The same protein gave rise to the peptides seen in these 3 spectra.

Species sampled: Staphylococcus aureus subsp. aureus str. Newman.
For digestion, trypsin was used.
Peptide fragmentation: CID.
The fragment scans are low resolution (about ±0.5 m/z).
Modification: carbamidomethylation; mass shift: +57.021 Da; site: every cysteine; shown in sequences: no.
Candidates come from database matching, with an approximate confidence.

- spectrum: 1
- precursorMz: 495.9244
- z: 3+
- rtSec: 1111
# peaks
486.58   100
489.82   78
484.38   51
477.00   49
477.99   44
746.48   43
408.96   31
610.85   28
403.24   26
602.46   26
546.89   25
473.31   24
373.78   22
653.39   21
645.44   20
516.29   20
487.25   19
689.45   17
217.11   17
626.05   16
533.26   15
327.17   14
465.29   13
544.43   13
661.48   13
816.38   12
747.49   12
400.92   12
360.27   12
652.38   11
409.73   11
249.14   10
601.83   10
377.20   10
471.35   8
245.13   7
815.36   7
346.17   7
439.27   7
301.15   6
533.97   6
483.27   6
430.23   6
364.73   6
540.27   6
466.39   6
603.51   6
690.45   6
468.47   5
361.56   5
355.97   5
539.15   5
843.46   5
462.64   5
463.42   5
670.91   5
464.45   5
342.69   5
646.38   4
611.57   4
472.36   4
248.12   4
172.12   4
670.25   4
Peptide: QHQYIYHIGQAK
Estimated probability: 0.99
Peak assignments:
248.12 b2-H2O
249.14 b2-NH3
327.17 y6++
346.17 y3
377.20 b3-NH3
403.24 y4
408.96 y7++
465.29 y8++
477.00 b7-H2O++
489.82 precursor-H2O+++
516.29 y5
533.26 b8-H2O++
539.15 b4-H2O
540.27 b4-NH3
546.89 y9++
610.85 y10++
626.05 b10-H2O++
652.38 b5-H2O
653.39 y6
661.48 b11-H2O++
815.36 b6-H2O
816.38 y7

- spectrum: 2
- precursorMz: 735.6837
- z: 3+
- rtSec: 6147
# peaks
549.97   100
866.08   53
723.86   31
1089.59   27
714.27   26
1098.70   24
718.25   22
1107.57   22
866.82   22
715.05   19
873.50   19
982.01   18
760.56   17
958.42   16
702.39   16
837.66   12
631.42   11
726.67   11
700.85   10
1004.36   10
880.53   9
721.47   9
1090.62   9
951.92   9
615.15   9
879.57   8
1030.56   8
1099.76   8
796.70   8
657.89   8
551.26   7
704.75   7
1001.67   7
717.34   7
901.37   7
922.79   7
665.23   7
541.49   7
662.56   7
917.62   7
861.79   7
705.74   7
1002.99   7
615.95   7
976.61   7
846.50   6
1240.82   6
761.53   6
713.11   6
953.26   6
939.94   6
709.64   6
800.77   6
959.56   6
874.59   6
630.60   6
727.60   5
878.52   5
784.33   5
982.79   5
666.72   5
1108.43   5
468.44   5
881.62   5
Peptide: ELEAKFEEMPQLESSFYK
Estimated probability: 0.99
Peak assignments:
549.97 y9++
631.42 y5
760.56 y6
761.53 y6 iso1
866.08 b15-H2O++
873.50 y7
874.59 y7 iso1
917.62 y15++
958.42 b8-H2O
976.61 b8
982.01 y16++
1001.67 y8
1089.59 b9-H2O
1090.62 b9-H2O iso1
1098.70 y9
1099.76 y9 iso1
1107.57 b9
1108.43 b9 iso1

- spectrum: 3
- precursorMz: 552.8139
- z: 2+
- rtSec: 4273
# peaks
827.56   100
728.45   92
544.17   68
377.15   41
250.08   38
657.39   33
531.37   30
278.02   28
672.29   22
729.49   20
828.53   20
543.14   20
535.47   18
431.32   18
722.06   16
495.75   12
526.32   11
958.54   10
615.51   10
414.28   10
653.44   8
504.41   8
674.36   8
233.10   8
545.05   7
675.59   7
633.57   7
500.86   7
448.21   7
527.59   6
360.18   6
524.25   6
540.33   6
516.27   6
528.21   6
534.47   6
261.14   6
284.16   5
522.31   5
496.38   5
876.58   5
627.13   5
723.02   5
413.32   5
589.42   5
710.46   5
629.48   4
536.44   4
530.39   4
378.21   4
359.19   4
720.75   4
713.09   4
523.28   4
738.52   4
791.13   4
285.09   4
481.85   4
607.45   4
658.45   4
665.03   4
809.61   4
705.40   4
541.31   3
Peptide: NYVALLFHK
Estimated probability: 0.99
Peak assignments:
250.08 a2
261.14 b2-NH3
278.02 b2
284.16 y2
359.19 b3-H2O
360.18 b3-NH3
377.15 b3
378.21 b3 iso1
414.28 y7++ or y3-NH3
431.32 y3
448.21 b4
495.75 y8++
526.32 y4-H2O
657.39 y5
658.45 y5 iso1
674.36 b6
710.46 y6-H2O
728.45 y6
729.49 y6 iso1
827.56 y7
828.53 y7 iso1
958.54 b8

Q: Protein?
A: Uncharacterized protein (NWMN_2348, A0A0H3KAA6).

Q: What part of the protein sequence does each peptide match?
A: NYVALLFHK (63-71), ELEAKFEEMPQLESSFYK (140-157), QHQYIYHIGQAK (163-174).

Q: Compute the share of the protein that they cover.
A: Of the 199 residues in the protein, the peptides cover 39, or 20%.